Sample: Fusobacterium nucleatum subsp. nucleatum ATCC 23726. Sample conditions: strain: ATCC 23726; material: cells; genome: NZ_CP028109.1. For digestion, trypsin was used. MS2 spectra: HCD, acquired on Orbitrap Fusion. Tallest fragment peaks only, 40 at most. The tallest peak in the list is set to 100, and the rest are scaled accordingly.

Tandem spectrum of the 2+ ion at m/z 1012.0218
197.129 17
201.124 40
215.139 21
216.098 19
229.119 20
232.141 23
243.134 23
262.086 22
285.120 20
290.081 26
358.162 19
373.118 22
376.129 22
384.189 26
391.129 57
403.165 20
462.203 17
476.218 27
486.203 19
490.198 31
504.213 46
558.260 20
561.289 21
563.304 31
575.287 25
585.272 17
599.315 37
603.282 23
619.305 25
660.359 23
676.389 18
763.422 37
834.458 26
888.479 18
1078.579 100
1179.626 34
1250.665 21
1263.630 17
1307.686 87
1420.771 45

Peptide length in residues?
Residue count: 20.

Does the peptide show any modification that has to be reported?
No, nothing to report.

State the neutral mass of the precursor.
2022.029 Da [(m/z − 1.00728) × 2].

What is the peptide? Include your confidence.
VTGCEIIGATPFASLTDSLK (prob. 0.99)

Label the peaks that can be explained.
563.304 (y5), 676.389 (y6 +L), 763.422 (y7 +S), 834.458 (y8 +A), 1078.579 (y10 +PF), 1179.626 (y11 +T), 1250.665 (y12 +A), 1307.686 (y13 +G), 1420.771 (y14 +I), 201.124 (b2 +VT), 490.198 (b5 +GCE), 603.282 (b6 +I), 585.272 (b6-H2O), 462.203 (a5), 575.287 (a6), 197.129 (internal LT-H2O), 215.139 (internal LT), 243.134 (internal EI), 262.086 (internal TGC), 290.081 (internal GCE), 391.129 (internal TGCE), 403.165 (internal GCEI)

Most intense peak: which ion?
The identity of the m/z 1078.579 peak is y10: the last 10 residues (PFASLTDSLK), charge 1+.

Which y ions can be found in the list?
y5, y6, y7, y8, y10, y11, y12, y13 and y14.

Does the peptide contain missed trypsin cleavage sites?
No missed sites.